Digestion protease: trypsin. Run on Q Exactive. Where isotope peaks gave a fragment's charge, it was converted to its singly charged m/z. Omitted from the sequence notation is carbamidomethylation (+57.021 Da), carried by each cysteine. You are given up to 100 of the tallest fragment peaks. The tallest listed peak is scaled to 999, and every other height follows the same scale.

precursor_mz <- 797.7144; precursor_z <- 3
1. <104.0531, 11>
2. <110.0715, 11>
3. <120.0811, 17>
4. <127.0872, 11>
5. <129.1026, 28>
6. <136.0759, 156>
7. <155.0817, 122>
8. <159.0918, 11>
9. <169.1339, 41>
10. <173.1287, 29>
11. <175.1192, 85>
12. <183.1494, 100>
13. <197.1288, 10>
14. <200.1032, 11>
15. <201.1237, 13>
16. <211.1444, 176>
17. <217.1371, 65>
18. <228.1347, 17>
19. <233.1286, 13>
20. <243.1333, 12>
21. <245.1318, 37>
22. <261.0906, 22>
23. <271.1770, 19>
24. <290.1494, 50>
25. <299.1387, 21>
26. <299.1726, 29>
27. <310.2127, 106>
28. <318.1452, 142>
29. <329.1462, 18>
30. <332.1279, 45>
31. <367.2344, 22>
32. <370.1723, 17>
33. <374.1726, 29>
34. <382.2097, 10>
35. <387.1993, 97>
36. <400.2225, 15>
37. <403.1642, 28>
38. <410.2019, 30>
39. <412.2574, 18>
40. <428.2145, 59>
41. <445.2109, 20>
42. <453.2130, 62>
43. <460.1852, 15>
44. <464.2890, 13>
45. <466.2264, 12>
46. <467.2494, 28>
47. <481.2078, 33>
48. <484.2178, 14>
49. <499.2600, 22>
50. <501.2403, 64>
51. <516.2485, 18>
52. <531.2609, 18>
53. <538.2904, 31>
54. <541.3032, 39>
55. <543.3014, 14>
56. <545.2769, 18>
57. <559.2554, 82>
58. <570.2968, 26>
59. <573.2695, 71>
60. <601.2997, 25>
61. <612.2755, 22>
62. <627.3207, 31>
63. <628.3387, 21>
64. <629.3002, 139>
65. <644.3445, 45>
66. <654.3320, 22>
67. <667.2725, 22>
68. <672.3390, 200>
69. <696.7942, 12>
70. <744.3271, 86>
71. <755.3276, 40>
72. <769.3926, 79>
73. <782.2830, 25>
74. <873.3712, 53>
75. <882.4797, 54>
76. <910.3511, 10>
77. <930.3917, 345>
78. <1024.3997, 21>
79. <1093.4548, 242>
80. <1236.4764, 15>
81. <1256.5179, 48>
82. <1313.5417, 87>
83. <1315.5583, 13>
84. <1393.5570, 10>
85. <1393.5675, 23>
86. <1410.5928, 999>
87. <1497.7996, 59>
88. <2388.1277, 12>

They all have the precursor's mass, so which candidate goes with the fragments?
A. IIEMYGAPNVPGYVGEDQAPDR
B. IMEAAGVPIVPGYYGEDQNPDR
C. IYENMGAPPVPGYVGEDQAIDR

Option B.

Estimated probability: 99%
Peak identities: 1410.59 -> y12 | 930.39 -> y8 | 1093.45 -> y9 | 672.34 -> b7 | 211.14 -> internal-PI | 136.08 -> imm(Y) | 318.15 -> internal-PGY | 629.30 -> y5 | 155.08 -> internal-PG | 310.21 -> internal-VPI | 183.15 -> internal-PI-CO | 387.20 -> y3 | 1313.54 -> y11 | 744.33 -> y6 | 175.12 -> y1 | 769.39 -> b8 | 573.27 -> b6 | 217.14 -> a2 | 501.24 -> y4 | 882.48 -> b9 | 873.37 -> y7 | 290.15 -> y2 | 1256.52 -> y10 | 644.34 -> a7 | 332.13 -> internal-MEA | 169.13 -> internal-VP-CO | 755.33 -> y13++ | 245.13 -> b2 | 481.21 -> internal-PGYY | 374.17 -> b3 | 299.17 -> internal-AAGV | 403.16 -> internal-MEAA | 1393.57 -> y12-NH3 | 667.27 -> internal-PGYYGE | 612.28 -> y5-NH3 | 654.33 -> b7-H2O | 367.23 -> internal-GVPI | 261.09 -> internal-ME | 445.21 -> b4 | 329.15 -> internal-EAAG | 545.28 -> a6 | 516.25 -> b5 | 228.13 -> internal-AGV | 370.17 -> y3-NH3 | 484.22 -> y4-NH3 | 464.29 -> internal-PIVPG | 696.79 -> y12-H2O++ | 104.05 -> imm(M) | 200.10 -> internal-AAG | 127.09 -> internal-PG-CO | 197.13 -> internal-VP